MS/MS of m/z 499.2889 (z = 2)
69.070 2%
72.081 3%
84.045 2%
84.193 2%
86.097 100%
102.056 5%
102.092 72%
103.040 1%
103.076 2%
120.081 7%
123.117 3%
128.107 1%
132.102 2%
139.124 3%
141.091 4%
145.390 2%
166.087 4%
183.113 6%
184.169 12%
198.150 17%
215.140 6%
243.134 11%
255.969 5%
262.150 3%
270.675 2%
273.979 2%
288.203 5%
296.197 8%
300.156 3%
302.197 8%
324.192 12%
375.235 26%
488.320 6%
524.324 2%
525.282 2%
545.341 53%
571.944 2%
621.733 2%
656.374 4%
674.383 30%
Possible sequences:
- [Gln->pyro-Glu]-QVIEGISRL [very strong]
Monoisotopic mass: 996.5604 Da
Mass error: +2.9 ppm
Matched intensity: 64%
Cleavages seen: 6 of 8
Source protein: Phosphofurin acidic cluster sorting protein 1 (PACS1, Q6VY07)
Position in protein: 905-913
Measured neutral mass: 996.563 Da
Order not shown by the fragments: Q1-I3
Interpreted peaks: Imm-V = 72.081, a_1 = 84.045, Imm-L/I = 86.097, Imm-E = 102.056, y_1 = 132.102, a_2 = 183.113, int IE-CO = 215.140, int IE = 243.134, y_2 = 288.203, a_3 = 296.197, int IEG = 300.156, b_3 = 324.192, y_3 = 375.235, y_4 = 488.320, y_5 = 545.341, y_6-H2O = 656.374, y_6 = 674.383

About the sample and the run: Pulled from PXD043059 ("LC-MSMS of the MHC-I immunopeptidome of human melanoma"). Biological source: Homo sapiens. Sample details: extract: MHC class I immunoprecipitated peptides. Enzyme: none (no digestion step). The mass spectrometer used for acquisition was orbitrap.